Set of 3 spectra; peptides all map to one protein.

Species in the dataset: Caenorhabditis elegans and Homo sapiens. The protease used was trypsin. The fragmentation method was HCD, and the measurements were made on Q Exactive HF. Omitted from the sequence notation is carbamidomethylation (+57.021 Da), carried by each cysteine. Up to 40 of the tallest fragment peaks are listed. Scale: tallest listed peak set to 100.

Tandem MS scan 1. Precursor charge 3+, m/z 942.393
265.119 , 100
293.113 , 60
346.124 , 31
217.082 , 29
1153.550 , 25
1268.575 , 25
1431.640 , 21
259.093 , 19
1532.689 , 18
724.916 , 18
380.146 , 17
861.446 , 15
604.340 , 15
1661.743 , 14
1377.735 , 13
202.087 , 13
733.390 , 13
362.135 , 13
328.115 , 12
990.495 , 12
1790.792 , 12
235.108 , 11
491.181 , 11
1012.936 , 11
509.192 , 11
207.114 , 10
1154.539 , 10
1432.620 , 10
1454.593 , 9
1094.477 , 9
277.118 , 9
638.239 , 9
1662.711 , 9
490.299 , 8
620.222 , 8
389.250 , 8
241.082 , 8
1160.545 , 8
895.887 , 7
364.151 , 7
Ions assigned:
mz,ion
207.114,internal SF-CO
217.082,internal ES
235.108,internal SF
241.082,internal EE-H2O
259.093,internal EE
265.119,a2
277.118,internal FE
293.113,b2
328.115,internal ESE-H2O
346.124,internal ESE
362.135,b3-H2O
364.151,internal SFE
380.146,b3
389.250,y3
490.299,y4
491.181,b4-H2O
509.192,b4
604.340,y5
620.222,b5-H2O
638.239,b5
733.390,y6
861.446,y7
895.887,y14++
990.495,y8
1012.936,y16++
1094.477,y17++
1153.550,y9
1268.575,y10
1431.640,y11
1532.689,y12
1661.743,y13
1790.792,y14
Candidate sequences:
- YESEEYSFEETYDYEQENTNKK [99%]

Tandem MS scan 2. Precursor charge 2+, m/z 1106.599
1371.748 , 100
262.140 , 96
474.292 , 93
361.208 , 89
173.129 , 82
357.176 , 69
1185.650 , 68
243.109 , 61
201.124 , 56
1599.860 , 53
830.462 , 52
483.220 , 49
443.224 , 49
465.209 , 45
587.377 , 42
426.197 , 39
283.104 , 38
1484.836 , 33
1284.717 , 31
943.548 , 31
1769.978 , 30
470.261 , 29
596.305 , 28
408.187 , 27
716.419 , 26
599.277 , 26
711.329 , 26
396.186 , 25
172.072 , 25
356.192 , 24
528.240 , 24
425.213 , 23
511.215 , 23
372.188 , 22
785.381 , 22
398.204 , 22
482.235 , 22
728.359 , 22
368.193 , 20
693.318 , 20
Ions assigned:
mz,ion
172.072,internal GN
173.129,a2
201.124,b2
243.109,internal NQ
262.140,y2
356.192,internal NQL
357.176,internal LNE
361.208,y3
372.188,b4
425.213,b5-H2O
426.197,b5-NH3
443.224,b5
470.261,internal LNEI
474.292,y4
482.235,b6-H2O
483.220,b6-NH3
587.377,y5
596.305,b7-NH3
711.329,b8-NH3
716.419,y6
728.359,b8
830.462,y7
943.548,y8
1185.650,y10
1284.717,y11
1371.748,y12
1484.836,y13
1599.860,y14
1769.978,y16
Candidate sequences:
- SIGNAGLDISVNQLNEIIVDK [99%]

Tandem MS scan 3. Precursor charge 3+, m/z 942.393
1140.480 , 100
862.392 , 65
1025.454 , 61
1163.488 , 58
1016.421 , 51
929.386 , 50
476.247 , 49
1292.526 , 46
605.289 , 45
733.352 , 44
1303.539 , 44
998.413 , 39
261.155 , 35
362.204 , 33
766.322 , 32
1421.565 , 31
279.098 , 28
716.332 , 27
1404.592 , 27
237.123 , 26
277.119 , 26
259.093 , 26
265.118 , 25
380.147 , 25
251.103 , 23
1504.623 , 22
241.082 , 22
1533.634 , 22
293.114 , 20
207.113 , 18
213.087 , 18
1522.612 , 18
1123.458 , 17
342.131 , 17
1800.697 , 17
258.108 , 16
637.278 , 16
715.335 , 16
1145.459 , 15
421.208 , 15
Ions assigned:
mz,ion
237.123,internal TY-CO
241.082,internal EE-H2O
251.103,internal YS
258.108,internal EQ
259.093,internal EE
261.155,y2
265.118,internal TY
277.119,internal FE
279.098,internal YD
293.114,internal YE
362.204,y3
380.147,internal YES
421.208,b3
476.247,y4
605.289,y5
637.278,b5
715.335,y6-H2O
733.352,y6
766.322,b6
862.392,y7
929.386,b7
998.413,b8-H2O
1016.421,b8
1025.454,y8
1123.458,y9-NH3
1140.480,y9
1163.488,b9
1292.526,b10
1303.539,y10
1404.592,y11
1421.565,b11
1504.623,b12-H2O
1522.612,b12
1533.634,y12
1800.697,b14
Candidate sequences:
- KYESEEYSFEETYDYEQENTNK [99%]

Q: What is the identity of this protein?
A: Vitellogenin-1 (vit-1, P55155, Caenorhabditis elegans).